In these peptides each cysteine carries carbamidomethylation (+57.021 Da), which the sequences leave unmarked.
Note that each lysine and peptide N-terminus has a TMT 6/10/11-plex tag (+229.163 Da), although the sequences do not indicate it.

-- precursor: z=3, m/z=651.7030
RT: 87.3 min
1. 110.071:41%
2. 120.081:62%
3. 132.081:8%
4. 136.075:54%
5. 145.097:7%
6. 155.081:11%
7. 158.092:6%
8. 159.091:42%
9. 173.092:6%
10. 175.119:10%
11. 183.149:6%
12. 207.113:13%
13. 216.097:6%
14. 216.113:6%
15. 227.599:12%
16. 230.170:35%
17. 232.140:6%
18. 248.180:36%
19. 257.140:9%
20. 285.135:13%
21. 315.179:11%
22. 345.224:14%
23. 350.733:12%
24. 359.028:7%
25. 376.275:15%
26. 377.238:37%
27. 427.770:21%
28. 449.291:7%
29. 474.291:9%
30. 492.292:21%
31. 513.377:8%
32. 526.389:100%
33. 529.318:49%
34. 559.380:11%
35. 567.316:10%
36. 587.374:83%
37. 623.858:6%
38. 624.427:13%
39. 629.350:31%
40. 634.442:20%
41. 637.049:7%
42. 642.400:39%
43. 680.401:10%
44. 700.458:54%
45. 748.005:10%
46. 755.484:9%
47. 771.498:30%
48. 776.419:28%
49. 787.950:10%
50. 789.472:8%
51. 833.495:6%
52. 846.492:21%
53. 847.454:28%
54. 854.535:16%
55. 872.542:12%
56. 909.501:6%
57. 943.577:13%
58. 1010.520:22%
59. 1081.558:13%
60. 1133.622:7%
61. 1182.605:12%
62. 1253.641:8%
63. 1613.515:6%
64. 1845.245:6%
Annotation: y1 175.119, y2 232.140, y3 345.224, y4 492.292, y5 629.350, y5(2+) 315.179, y6 776.419, y7 847.454, y8 1010.520, y9 1081.558, y10 1182.605, y11 1253.641, b1 377.238, b2 474.291, b3 587.374, b4 700.458, b5 771.498, b6 872.542, b7 943.577, y1-NH3 158.092, b6-H2O 854.535, a3 559.380, AT-CO internal 145.097, AT-H2O internal 155.081, AT internal 173.092, FH-CO internal 257.140, FH internal 285.135, immonium H 110.071, immonium F 120.081, immonium Y 136.075, cleaved tag 230.170
Peptide candidates:
1) FPLLATAYAFHFLGR (0.99)
Mods: only the fixed ones | Precursor mass error: -0.2 ppm | Backbone bonds with an ion: 14 of 14 | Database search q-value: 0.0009 | Termini: one end was not made by the enzyme

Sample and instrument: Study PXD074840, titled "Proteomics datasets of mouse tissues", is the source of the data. The specimen is from Mus musculus. Sample conditions: strain: C57BL/6N; sex: male and female mixed in TMT set. The peptides result from digestion with trypsin. Acquisition: HCD on Orbitrap Exploris 240.